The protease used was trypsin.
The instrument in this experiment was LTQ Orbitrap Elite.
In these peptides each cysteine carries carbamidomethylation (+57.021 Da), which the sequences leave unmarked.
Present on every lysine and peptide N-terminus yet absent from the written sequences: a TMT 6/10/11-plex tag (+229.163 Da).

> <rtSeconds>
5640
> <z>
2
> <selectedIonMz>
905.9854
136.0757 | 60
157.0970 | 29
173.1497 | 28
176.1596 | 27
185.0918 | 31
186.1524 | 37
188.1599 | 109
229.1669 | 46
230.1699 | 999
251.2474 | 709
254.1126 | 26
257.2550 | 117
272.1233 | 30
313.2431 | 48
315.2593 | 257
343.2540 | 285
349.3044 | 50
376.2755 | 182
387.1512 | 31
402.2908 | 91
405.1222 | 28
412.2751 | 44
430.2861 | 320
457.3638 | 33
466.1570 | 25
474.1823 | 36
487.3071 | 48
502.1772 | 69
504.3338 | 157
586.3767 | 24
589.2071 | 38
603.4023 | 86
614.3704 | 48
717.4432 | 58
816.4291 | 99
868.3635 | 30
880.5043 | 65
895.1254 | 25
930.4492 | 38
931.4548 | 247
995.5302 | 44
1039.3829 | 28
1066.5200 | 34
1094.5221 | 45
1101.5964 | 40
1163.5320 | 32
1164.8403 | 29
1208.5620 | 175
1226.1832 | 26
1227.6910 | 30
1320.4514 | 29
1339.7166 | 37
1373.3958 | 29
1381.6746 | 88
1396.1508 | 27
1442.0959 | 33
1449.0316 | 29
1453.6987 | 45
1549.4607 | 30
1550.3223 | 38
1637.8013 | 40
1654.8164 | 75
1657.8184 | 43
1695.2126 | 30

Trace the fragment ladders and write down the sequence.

The precursor is at m/z 905.9854, its charge is 2+, and its neutral mass is 1809.956 Da.

y fragments, read from the C-terminus, starting with one water and one proton (19.018):
y1 376.2755: +357.2577 = K(+229.16)
y2 504.3338: +128.0583 = Q
y3 603.4023: +99.0685 = V
y4 717.4432: +114.0409 = N
y5 880.5043: +163.0611 = Y
y6 995.5302: +115.0259 = D
y? 1381.6746: +386.1444 = residues left unassigned
Mass difference, last y ion to MH+: 429.29 = possibly L/I + S, or T + V, after taking off the terminal +229.16

b ladder as read from the N-terminus, with a proton (1.007) as the base:
b1 343.2540: +342.2467 = L/I with the terminal +229.16
b2 430.2861: +87.0321 = S
b4 614.3704: +184.0843 = possibly P + S
b6 816.4291: +202.0587 = possibly A + M, or D + S
b7 931.4548: +115.0257 = D
b8 1094.5221: +163.0673 = Y
b9 1208.5620: +114.0399 = N
Subtracting water and the last b ion from MH+: 584.39 = residues left unassigned

Sequence with mass gaps: LS{184.0843}{202.0587}DYNVQK. Mass does not tell L from I, so L stands for either.

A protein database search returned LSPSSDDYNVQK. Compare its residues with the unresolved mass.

184.0843 = PS (calculated 184.085)
202.0587 = SD (calculated 202.059)
Total: 1809.951 Da calculated, 1809.956 Da from the precursor.

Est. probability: 0.99
Peaks accounted for: 376.2755 = y1, 504.3338 = y2, 603.4023 = y3, 717.4432 = y4, 880.5043 = y5, 995.5302 = y6, 1381.6746 = y10, 343.2540 = b1, 430.2861 = b2, 614.3704 = b4, 816.4291 = b6, 931.4548 = b7, 1094.5221 = b8, 1208.5620 = b9, 487.3071 = y2-NH3, 586.3767 = y3-NH3, 412.2751 = b2-H2O, 315.2593 = a1, 402.2908 = a2, 1066.5200 = a8, 157.0970 = SP-CO internal, 185.0918 = SP internal, 254.1126 = SPS-H2O internal, 272.1233 = SPS internal, 387.1512 = PSSD internal, 405.1222 = SSDD internal, 502.1772 = PSSDD internal, 136.0757 = Imm-Y, 230.1699 = intact tag